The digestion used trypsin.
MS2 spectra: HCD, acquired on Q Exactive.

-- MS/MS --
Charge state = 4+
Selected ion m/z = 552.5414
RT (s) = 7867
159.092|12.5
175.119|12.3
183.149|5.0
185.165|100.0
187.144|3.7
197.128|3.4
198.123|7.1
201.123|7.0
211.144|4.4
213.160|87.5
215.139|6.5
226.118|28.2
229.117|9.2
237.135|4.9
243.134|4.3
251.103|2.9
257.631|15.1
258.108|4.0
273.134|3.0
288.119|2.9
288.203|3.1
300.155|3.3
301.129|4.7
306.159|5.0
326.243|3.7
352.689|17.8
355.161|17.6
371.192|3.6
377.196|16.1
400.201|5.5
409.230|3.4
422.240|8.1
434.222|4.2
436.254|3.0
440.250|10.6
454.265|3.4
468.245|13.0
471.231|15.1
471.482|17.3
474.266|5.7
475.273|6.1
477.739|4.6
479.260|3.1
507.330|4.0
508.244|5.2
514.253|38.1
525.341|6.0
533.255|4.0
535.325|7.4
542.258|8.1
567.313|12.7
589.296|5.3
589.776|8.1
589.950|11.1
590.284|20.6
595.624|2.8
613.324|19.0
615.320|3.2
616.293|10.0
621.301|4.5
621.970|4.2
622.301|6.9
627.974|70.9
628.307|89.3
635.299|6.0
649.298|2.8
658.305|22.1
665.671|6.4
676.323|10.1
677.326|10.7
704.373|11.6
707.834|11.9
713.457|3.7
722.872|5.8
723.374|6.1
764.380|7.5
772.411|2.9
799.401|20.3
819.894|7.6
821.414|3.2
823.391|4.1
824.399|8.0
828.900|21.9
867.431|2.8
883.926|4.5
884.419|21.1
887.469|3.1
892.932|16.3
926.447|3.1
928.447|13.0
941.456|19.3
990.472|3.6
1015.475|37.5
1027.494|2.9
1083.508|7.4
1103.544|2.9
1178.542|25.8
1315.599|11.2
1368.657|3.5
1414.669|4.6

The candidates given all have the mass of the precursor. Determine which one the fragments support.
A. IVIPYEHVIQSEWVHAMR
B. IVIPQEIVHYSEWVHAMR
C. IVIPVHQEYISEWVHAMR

Candidate B: IVIPQEIVHYSEWVHAMR. Matches among the b and y ions: 18 for A, 26 for B and 18 for C.

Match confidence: confident
Identified fragments: imm W at 159.092 | y1 at 175.119 | internal IP-28 at 183.149 | a2 at 185.165 | internal PQ-28 at 198.123 | internal IP at 211.144 | b2 at 213.160 | internal PQ at 226.118 | internal VH at 237.135 | internal EI at 243.134 | internal YS at 251.103 | y4(2+) at 257.631 | internal QE at 258.108 | internal HY-28 at 273.134 | internal HY at 301.129 | y2 at 306.159 | b3 at 326.243 | internal PQE at 355.161 | internal QEI at 371.192 | y3 at 377.196 | y6(2+) at 400.201 | internal IPQE at 468.245 | y15(4+) at 471.231 | y15(4+) M+1 at 471.482 | internal EIVH at 479.260 | y8(2+) at 508.244 | y4 at 514.253 | internal PQEIV at 567.313 | y9(2+) at 589.776 | y14(3+) at 595.624 | y5 at 613.324 | y15(3+) at 627.974 | y15(3+) M+1 at 628.307 | y10-18(2+) at 649.298 | y10(2+) at 658.305 | y16(3+) at 665.671 | internal PQEIVH at 704.373 | y11(2+) at 707.834 | y12(2+) at 764.380 | y6 at 799.401 | y13-18(2+) at 819.894 | y13(2+) at 828.900 | y14-18(2+) at 883.926 | y14-17(2+) at 884.419 | y14(2+) at 892.932 | y7 at 928.447 | y15(2+) at 941.456 | y8 at 1015.475 | y9 at 1178.542 | y10 at 1315.599 | y11 at 1414.669
Probably mixed in: LTDALITTFSDGEIR/3 at m/z 551.29, with b2 at 215.139 | y2 at 288.203 | y4 at 474.266 | y5 at 589.296 | y6 at 676.323 | y7 at 823.391